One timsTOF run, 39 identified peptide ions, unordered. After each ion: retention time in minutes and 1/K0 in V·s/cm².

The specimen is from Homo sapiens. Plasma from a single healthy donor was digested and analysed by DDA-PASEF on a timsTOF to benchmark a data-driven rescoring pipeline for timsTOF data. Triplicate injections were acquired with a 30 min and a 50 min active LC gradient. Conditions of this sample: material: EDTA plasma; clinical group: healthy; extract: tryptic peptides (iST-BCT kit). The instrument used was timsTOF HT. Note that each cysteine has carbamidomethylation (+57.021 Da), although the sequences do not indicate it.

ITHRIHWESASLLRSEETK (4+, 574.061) RT 32.5 min; 1/K0 = 0.877
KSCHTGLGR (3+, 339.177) RT 2.9 min; 1/K0 = 0.695
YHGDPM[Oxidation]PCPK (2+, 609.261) RT 6.9 min; 1/K0 = 0.876
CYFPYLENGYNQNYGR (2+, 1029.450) RT 49.0 min; 1/K0 = 1.169
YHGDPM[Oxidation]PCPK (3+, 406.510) RT 6.9 min; 1/K0 = 0.747
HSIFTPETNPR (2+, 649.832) RT 25.3 min; 1/K0 = 0.966
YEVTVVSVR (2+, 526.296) RT 38.0 min; 1/K0 = 0.858
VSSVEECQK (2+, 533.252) RT 6.5 min; 1/K0 = 0.860
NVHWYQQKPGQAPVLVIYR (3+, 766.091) RT 47.0 min; 1/K0 = 0.960
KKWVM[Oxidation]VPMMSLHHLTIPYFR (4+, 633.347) RT 49.7 min; 1/K0 = 0.941
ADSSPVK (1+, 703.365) RT 5.5 min; 1/K0 = 1.055
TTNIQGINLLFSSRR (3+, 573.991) RT 49.5 min; 1/K0 = 0.868
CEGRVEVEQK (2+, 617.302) RT 7.1 min; 1/K0 = 0.935
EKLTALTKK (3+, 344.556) RT 9.8 min; 1/K0 = 0.682
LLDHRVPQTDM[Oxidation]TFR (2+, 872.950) RT 28.6 min; 1/K0 = 1.119
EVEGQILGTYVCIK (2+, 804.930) RT 49.7 min; 1/K0 = 1.079
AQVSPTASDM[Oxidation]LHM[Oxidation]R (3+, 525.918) RT 16.1 min; 1/K0 = 0.868
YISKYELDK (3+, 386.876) RT 20.2 min; 1/K0 = 0.760
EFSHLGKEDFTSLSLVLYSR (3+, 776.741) RT 51.0 min; 1/K0 = 1.081
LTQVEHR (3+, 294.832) RT 5.9 min; 1/K0 = 0.648
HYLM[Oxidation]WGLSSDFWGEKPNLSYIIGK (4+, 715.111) RT 51.5 min; 1/K0 = 0.984
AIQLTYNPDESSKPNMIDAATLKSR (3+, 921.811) RT 46.4 min; 1/K0 = 1.054
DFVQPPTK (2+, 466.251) RT 25.2 min; 1/K0 = 0.821
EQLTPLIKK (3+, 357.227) RT 27.0 min; 1/K0 = 0.698
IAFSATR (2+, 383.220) RT 21.8 min; 1/K0 = 0.744
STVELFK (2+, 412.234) RT 35.4 min; 1/K0 = 0.750
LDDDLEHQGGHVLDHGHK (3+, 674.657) RT 20.6 min; 1/K0 = 0.875
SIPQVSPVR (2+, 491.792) RT 30.5 min; 1/K0 = 0.839
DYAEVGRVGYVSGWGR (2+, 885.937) RT 46.3 min; 1/K0 = 1.124
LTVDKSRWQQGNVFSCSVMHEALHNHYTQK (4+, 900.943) RT 45.7 min; 1/K0 = 1.075
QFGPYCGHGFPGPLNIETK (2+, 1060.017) RT 48.8 min; 1/K0 = 1.207
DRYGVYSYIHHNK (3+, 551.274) RT 24.6 min; 1/K0 = 0.837
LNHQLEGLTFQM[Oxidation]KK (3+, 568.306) RT 31.6 min; 1/K0 = 0.907
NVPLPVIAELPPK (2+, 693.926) RT 51.3 min; 1/K0 = 1.015
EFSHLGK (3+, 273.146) RT 10.9 min; 1/K0 = 0.679
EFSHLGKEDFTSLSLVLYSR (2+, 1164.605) RT 51.0 min; 1/K0 = 1.265
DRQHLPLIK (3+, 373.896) RT 25.8 min; 1/K0 = 0.719
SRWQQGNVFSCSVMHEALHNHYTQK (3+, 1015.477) RT 44.1 min; 1/K0 = 1.198
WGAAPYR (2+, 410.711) RT 22.1 min; 1/K0 = 0.737